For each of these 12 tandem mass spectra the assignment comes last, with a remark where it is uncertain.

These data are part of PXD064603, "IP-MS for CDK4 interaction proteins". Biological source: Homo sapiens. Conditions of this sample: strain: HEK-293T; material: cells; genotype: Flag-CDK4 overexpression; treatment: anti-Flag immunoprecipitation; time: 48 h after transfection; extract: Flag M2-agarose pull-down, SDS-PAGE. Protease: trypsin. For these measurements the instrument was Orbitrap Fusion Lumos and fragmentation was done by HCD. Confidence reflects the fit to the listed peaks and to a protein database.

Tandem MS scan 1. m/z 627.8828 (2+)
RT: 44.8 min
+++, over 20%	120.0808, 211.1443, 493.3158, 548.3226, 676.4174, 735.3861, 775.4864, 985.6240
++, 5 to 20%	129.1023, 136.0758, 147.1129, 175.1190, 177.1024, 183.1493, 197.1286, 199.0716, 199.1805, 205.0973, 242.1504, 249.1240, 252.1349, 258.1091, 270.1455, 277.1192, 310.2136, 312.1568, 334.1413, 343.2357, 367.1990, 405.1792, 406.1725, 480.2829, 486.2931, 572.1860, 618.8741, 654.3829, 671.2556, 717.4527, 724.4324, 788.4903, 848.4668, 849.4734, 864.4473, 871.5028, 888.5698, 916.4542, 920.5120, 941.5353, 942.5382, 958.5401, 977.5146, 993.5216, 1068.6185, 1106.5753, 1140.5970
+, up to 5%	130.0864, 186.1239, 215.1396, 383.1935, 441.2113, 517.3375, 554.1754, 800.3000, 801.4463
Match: [+27.9949]-QLPLVKPYLR (very likely)
Mods: formylation on the N-terminus | Monoisotopic mass: 1253.7496 Da | Cleavages seen: 6 of 9 | Observed mass: 1253.751 Da
Assignments: 493.3158 -> y8(2+), 985.6240 -> y8, 548.3226 -> y4, 676.4174 -> y5, 775.4864 -> y6, 211.1443 -> internal LP, 270.1455 -> b2, 888.5698 -> y7, 175.1190 -> y1, 183.1493 -> internal LP-CO, 367.1990 -> b3, 310.2136 -> internal PLV, 242.1504 -> a2, 136.0758 -> immonium Y, 480.2829 -> b4, 618.8741 -> prec-H2O(2+), 252.1349 -> b2-H2O

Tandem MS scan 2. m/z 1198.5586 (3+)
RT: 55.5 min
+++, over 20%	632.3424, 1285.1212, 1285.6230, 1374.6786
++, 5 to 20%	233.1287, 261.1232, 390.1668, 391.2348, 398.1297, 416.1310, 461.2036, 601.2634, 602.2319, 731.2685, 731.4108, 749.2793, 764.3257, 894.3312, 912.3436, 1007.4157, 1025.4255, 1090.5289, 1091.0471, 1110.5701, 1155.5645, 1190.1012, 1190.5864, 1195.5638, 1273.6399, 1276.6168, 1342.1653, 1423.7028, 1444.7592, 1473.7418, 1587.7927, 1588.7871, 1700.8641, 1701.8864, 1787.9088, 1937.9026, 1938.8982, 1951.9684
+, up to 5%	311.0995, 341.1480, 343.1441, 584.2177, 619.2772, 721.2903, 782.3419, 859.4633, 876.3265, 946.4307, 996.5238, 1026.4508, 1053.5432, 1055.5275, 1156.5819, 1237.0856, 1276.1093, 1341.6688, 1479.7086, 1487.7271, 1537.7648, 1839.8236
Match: DGSC[+71.0371]SVEYIPYEAGTYSLNVTYGGHQVPGSPFK (likely)
Observed mass: 3592.654 Da
Assignments: 1285.6230 -> y24(2+)+i, 632.3424 -> y6, 1285.1212 -> y24(2+), 1374.6786 -> y13, 1276.6168 -> y24-NH3(2+), 391.2348 -> y3, 1110.5701 -> y11, 1588.7871 -> y15+i, 912.3436 -> b8, 1587.7927 -> y15, 390.1668 -> internal PYE, 1273.6399 -> y12, 894.3312 -> b8-H2O, 1787.9088 -> y17, 461.2036 -> internal PYEA, 731.4108 -> y7, 1473.7418 -> y14, 1090.5289 -> y21(2+), 749.2793 -> b7, 416.1310 -> b4-H2O, 602.2319 -> b6-H2O, 1007.4157 -> b9-H2O, 261.1232 -> internal PY, 233.1287 -> internal PY-CO, 1025.4255 -> b9, 1700.8641 -> y16, 731.2685 -> b7-H2O, 1341.6688 -> y25(2+), 619.2772 -> internal PYEAGT, 859.4633 -> y8, 1276.1093 -> y24-H2O(2+), 1487.7271 -> y27(2+), 996.5238 -> y9, 1053.5432 -> y10

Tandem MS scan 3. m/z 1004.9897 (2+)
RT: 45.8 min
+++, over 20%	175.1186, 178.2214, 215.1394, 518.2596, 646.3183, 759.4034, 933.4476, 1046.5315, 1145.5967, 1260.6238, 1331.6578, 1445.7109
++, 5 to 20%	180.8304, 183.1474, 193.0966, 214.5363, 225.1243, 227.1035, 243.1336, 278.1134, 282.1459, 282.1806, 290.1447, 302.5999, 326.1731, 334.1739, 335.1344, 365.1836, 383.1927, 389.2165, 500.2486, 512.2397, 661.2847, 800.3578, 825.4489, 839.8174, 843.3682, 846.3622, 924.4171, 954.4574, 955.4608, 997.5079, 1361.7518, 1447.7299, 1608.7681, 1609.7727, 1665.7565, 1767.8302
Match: ELTGYNADVIC[+71.0371]LQEVDR (very likely)
Mods: propionamide on C11 | Monoisotopic mass: 2007.9572 Da | Cleavages seen: 14 of 16 | Protein match: 2',5'-phosphodiesterase 12 (PDE12, Q6L8Q7) | Observed mass: 2007.965 Da
Assignments: 933.4476 -> y7, 1046.5315 -> y8, 1445.7109 -> y12, 1260.6238 -> y10, 1331.6578 -> y11, 1145.5967 -> y9, 175.1186 -> y1, 759.4034 -> y6, 646.3183 -> y5, 215.1394 -> a2, 518.2596 -> y4, 383.1927 -> b4-H2O, 1609.7727 -> y13+i, 1608.7681 -> y13, 335.1344 -> internal GYN, 661.2847 -> b6-NH3, 326.1731 -> b3-H2O, 278.1134 -> internal YN, 225.1243 -> b2-H2O, 243.1336 -> b2, 389.2165 -> y3, 846.3622 -> b8-H2O, 500.2486 -> y4-H2O, 290.1447 -> y2

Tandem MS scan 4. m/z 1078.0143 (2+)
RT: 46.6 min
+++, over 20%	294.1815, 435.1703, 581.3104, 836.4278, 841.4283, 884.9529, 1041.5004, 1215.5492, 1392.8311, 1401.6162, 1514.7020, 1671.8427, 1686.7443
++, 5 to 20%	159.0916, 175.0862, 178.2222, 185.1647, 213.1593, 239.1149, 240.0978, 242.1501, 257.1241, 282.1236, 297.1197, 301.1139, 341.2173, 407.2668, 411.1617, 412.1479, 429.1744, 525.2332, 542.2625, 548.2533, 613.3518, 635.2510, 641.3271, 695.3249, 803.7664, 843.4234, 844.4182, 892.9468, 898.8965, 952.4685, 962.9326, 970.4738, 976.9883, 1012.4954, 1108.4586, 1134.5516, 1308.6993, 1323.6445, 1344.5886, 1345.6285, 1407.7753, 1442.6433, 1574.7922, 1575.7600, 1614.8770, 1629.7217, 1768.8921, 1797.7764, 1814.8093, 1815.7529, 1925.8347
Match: VLQQGDIGEC[+57.0215]AEPYM[+57.0215]IFK (toss-up) / VLQQGDIGEC[+57.0215]AE[+57.0215]PYMIFK (long shot)
These differ only in where the modification sits.
Observed mass: 2154.014 Da
Assignments, taking the likeliest candidate: 1401.6162 -> y11, 1215.5492 -> y9, 1686.7443 -> y14, 1514.7020 -> y12, 294.1815 -> y2, 185.1647 -> a2, 213.1593 -> b2, 1344.5886 -> y10, 341.2173 -> b3, 641.3271 -> b6, 1629.7217 -> y13, 301.1139 -> internal QGD, 962.9326 -> y16-H2O(2+), 1797.7764 -> y15-NH3, 429.1744 -> internal QQGD, 407.2668 -> y3, 1814.8093 -> y15, 898.8965 -> y15-H2O(2+), 1925.8347 -> y16-NH3

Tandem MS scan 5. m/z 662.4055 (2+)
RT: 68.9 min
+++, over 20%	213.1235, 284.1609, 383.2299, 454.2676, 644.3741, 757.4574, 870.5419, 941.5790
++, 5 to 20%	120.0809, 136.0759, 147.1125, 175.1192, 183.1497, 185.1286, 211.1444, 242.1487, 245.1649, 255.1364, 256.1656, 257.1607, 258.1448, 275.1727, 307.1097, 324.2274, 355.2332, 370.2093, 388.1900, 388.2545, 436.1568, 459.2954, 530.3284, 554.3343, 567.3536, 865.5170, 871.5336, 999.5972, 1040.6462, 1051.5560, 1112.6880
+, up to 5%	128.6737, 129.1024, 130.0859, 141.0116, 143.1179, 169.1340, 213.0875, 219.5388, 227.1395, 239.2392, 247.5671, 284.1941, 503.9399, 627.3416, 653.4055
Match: [+27.9949]-LAAVALINAAIQK (very likely)
Mods: formylation on the N-terminus | Monoisotopic mass: 1322.7922 Da | Cleavages seen: 11 of 12 | Protein match: Ras GTPase-activating-like protein IQGAP1 (IQGAP1, P46940) | Observed mass: 1322.796 Da
Assignments: 284.1609 -> b3, 941.5790 -> y9, 383.2299 -> b4, 454.2676 -> b5, 213.1235 -> b2, 757.4574 -> y7, 870.5419 -> y8, 644.3741 -> y6, 1040.6462 -> y10, 388.2545 -> y3, 256.1656 -> a3, 567.3536 -> b6, 275.1727 -> y2, 258.1448 -> y2-NH3, 147.1125 -> y1, 370.2093 -> internal INAA, 459.2954 -> y4, 242.1487 -> internal IQ, 530.3284 -> y5, 257.1607 -> y2-H2O, 185.1286 -> a2, 355.2332 -> a4, 865.5170 -> b9, 653.4055 -> prec-H2O(2+), 627.3416 -> y6-NH3, 129.1024 -> y1-H2O, 130.0859 -> y1-NH3

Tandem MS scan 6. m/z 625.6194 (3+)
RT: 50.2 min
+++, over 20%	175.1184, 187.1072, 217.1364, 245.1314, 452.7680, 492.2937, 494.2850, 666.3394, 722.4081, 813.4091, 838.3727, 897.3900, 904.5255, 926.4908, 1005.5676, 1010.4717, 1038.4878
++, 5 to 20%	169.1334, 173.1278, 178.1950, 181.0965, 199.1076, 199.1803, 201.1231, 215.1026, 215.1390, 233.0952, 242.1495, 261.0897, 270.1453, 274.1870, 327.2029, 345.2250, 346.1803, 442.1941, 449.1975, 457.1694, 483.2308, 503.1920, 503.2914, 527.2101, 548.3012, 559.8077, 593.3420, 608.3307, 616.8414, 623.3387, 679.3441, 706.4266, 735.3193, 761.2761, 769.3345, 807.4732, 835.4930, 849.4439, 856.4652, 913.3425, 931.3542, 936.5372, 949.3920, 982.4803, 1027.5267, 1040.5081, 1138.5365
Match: MEGNAEESTLFC[+71.0371]FAVR (very likely)
Mods: propionamide on C12 | Monoisotopic mass: 1873.8339 Da | Cleavages seen: 11 of 15 | Protein match: Clathrin heavy chain 1 (CLTC, Q00610) | Observed mass: 1873.836 Da
Assignments: 813.4091 -> y6, 666.3394 -> y5, 492.2937 -> y4, 926.4908 -> y7, 175.1184 -> y1, 345.2250 -> y3, 931.3542 -> b9-H2O, 761.2761 -> b7, 233.0952 -> a2, 261.0897 -> b2, 274.1870 -> y2, 1027.5267 -> y8, 503.1920 -> b5

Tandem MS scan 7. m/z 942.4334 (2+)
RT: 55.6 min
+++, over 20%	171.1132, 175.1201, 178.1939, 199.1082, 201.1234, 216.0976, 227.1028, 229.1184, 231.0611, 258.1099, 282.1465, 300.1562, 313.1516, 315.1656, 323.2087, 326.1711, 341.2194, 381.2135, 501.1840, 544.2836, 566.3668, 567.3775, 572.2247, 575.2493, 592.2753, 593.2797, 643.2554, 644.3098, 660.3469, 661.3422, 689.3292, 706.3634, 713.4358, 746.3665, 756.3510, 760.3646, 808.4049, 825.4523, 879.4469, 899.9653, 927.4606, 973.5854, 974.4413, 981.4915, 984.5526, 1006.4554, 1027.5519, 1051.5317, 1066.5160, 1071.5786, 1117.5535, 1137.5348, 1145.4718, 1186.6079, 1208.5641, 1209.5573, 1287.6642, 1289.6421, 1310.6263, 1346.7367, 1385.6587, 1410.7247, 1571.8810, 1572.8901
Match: AVEFQEAQAYADDNSLL (toss-up)
Observed mass: 1882.852 Da
Assignments: 300.1562 -> b3, 171.1132 -> b2, 1209.5573 -> b11+i, 282.1465 -> b3-H2O, 1208.5641 -> b11, 1137.5348 -> b10

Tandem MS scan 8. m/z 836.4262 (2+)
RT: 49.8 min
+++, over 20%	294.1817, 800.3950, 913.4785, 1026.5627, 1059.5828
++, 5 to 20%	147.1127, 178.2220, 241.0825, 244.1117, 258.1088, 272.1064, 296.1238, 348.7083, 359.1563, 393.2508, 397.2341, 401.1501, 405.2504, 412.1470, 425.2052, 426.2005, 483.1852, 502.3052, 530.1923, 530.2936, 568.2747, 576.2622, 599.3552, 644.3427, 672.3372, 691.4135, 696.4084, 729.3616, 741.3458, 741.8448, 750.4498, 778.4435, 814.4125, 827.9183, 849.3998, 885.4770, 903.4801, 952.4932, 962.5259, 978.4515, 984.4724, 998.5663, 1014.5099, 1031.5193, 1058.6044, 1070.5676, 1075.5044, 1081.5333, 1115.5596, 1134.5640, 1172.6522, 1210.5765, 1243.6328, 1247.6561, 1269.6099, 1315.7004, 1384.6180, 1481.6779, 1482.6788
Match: PPTELGSSGSALEEGIK (likely)
Observed mass: 1670.838 Da
Assignments: 147.1127 -> y1, 1134.5640 -> y12, 885.4770 -> y9-H2O, 827.9183 -> prec-NH3(2+), 1247.6561 -> y13, 425.2052 -> b4, 984.4724 -> b11, 903.4801 -> y9

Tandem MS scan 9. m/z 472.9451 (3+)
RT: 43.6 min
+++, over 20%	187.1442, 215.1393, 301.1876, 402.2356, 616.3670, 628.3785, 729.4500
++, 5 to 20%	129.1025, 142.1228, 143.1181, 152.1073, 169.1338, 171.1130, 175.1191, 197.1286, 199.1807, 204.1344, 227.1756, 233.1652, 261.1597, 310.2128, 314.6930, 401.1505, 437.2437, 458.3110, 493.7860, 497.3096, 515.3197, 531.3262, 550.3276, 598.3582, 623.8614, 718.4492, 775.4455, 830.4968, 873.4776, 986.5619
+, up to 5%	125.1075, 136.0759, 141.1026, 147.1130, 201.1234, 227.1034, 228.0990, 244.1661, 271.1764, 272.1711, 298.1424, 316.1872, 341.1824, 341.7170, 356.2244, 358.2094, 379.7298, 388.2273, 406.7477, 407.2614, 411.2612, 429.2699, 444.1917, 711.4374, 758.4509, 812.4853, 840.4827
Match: GLFIIDD[+57.0215]KGILR (long shot) / GLFIIDDK[+57.0215]GILR (long shot)
These differ only in where the modification sits.
Observed mass: 1415.813 Da
Assignments, taking the likeliest candidate: 143.1181 -> a2, 493.7860 -> y8(2+), 873.4776 -> y7, 175.1191 -> y1, 986.5619 -> y8, 171.1130 -> b2, 550.3276 -> y9(2+), 623.8614 -> y10(2+), 437.2437 -> y7(2+), 458.3110 -> y4, 379.7298 -> y6(2+), 758.4509 -> y6, 271.1764 -> y2-NH3

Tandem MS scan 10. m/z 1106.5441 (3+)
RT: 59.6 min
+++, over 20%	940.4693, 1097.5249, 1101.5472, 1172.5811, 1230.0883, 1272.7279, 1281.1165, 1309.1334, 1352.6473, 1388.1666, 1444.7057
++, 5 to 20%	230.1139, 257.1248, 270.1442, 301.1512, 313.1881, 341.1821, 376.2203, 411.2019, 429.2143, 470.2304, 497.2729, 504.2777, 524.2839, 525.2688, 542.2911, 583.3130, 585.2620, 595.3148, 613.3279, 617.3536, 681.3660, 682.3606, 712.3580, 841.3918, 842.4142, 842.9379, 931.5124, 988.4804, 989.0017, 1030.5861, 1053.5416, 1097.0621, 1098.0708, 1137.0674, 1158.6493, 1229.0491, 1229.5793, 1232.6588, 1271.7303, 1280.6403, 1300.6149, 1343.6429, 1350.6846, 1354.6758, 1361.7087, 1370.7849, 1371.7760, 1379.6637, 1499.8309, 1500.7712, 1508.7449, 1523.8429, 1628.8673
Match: TAGAQLASGTDAAPEAWLEDERSVLQETFPR with an M+1 precursor (very likely)
Mods: none | Monoisotopic mass: 3315.6008 Da | Cleavages seen: 14 of 30 | Protein match: Uncharacterized protein C1orf226 (C1orf226, A1L170) | Observed mass: 3316.610 Da (M+1 peak)
Assignments: 1352.6473 -> y24(2+), 1388.1666 -> y25(2+), 1309.1334 -> y23(2+), 1172.5811 -> y20(2+), 1101.5472 -> y18(2+), 1444.7057 -> y26(2+), 1230.0883 -> y21(2+), 1097.5249 -> b13-H2O, 1280.6403 -> y22(2+), 841.3918 -> b10-NH3, 257.1248 -> internal GAQ, 1137.0674 -> y19(2+), 1379.6637 -> y25-NH3(2+), 230.1139 -> b3, 681.3660 -> y11(2+), 1361.7087 -> y11, 301.1512 -> b4, 524.2839 -> b6-H2O, 542.2911 -> b6, 411.2019 -> b5-H2O, 595.3148 -> b7-H2O, 429.2143 -> b5, 1508.7449 -> y27(2+), 313.1881 -> internal AQL, 682.3606 -> b8-H2O, 988.4804 -> y16(2+), 1343.6429 -> y24-H2O(2+), 525.2688 -> b6-NH3, 613.3279 -> b7, 1232.6588 -> y10, 1300.6149 -> y23-NH3(2+)

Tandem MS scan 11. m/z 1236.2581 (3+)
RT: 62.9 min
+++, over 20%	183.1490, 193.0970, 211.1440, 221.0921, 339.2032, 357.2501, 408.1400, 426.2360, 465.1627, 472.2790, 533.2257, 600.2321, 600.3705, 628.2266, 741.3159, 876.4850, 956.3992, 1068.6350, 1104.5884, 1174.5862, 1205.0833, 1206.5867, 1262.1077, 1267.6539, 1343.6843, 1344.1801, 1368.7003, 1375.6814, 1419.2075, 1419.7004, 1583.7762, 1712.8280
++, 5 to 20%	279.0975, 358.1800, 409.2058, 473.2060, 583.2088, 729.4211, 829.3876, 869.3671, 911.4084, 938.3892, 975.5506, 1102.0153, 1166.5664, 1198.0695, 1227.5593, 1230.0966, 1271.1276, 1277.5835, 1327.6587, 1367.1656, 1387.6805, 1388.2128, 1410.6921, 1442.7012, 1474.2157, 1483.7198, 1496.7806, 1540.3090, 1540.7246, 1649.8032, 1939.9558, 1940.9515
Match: GYEDYLQSPLQPLM[+15.9949]DNLESQTYEVFEKDPIK with an M+1 precursor (likely) / GYEDYLQSPLQ[+0.9840]PLM[+15.9949]DNLESQTYEVFEKDPIK (long shot)
Protein match: Protein arginine N-methyltransferase 5 (PRMT5, O14744) | Observed mass: 3705.752 Da (M+1 peak)
Assignments, taking the likeliest candidate: 1206.5867 -> y20(2+), 357.2501 -> y3, 1419.7004 -> y24(2+)+i, 1375.6814 -> y23(2+), 1583.7762 -> y13, 193.0970 -> a2, 339.2032 -> internal PLQ, 1344.1801 -> y23-CH4SO(2+)+i, 1174.5862 -> y20-CH4SO(2+), 465.1627 -> b4, 876.4850 -> y7, 1368.7003 -> y11, 426.2360 -> internal LQSP, 741.3159 -> b6, 1104.5884 -> y9, 1262.1077 -> y21-NH3(2+), 1712.8280 -> y14, 1419.2075 -> y24(2+), 221.0921 -> b2, 628.2266 -> b5, 600.3705 -> y5, 956.3992 -> b8, 600.2321 -> a5, 408.1400 -> internal YED, 1343.6843 -> y23-CH4SO(2+), 1267.6539 -> y10, 183.1490 -> internal PL-CO, 472.2790 -> y4, 211.1440 -> internal PL, 1940.9515 -> y16+i, 1198.0695 -> y20-NH3(2+), 729.4211 -> y6, 975.5506 -> y8, 358.1800 -> internal PLM[+15.9949], 938.3892 -> b8-H2O, 1410.6921 -> y24-NH3(2+), 1496.7806 -> y12, 279.0975 -> internal DY, 1277.5835 -> b11-NH3, 1474.2157 -> y25-H2O(2+), 1939.9558 -> y16, 1367.1656 -> y23-NH3(2+), 869.3671 -> b7, 473.2060 -> internal PLM[+15.9949]D

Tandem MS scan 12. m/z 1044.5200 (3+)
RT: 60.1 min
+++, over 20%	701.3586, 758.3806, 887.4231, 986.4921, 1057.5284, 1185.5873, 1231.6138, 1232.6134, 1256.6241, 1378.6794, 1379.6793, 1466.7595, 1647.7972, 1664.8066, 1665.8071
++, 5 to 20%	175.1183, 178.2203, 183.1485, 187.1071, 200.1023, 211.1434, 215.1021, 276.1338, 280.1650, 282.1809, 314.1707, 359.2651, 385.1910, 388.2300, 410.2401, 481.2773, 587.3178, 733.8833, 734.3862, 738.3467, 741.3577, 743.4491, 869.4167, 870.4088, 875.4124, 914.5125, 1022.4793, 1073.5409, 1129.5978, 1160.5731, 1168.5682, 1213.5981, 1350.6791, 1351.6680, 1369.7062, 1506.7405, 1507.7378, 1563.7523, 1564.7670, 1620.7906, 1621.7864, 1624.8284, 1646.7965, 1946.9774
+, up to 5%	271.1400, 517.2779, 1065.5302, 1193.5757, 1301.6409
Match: DVVFNYLHATAFQGTPLAQAVEGPSENVR with an M+1 precursor (toss-up) / DVVFNYLHATAFQ[+0.9840]GTPLAQAVEGPSENVR (long shot)
The 1 Da shift has two readings: isotope or deamidation.
Protein match: Cytochrome b-c1 complex subunit 1, mitochondrial (UQCRC1, P31930) | Observed mass: 3130.538 Da (M+1 peak)
Assignments, taking the likeliest candidate: 758.3806 -> y7, 887.4231 -> y8, 986.4921 -> y9, 1466.7595 -> y14, 1057.5284 -> y10, 1185.5873 -> y11, 1665.8071 -> b15+i, 701.3586 -> y6, 1256.6241 -> y12, 1647.7972 -> b15-H2O+i, 1664.8066 -> b15, 1379.6793 -> b12+i, 1232.6134 -> b11+i, 1378.6794 -> b12, 1231.6138 -> b11, 1646.7965 -> b15-H2O, 183.1485 -> internal PL-CO, 1507.7378 -> b13+i, 1160.5731 -> b10, 410.2401 -> internal PLAQ, 211.1434 -> internal PL, 215.1021 -> b2, 1506.7405 -> b13, 282.1809 -> internal PLA, 187.1071 -> a2, 734.3862 -> y14(2+)+i, 733.8833 -> y14(2+), 314.1707 -> b3, 481.2773 -> internal PLAQA, 1213.5981 -> b11-H2O, 1168.5682 -> y11-NH3, 388.2300 -> y3, 1564.7670 -> b14+i, 1563.7523 -> b14, 175.1183 -> y1, 1350.6791 -> a12, 869.4167 -> y8-H2O, 200.1023 -> internal AQ, 1624.8284 -> y16, 1369.7062 -> y13, 738.3467 -> b6, 276.1338 -> internal FQ, 741.3577 -> y7-NH3, 271.1400 -> internal AQA, 517.2779 -> y4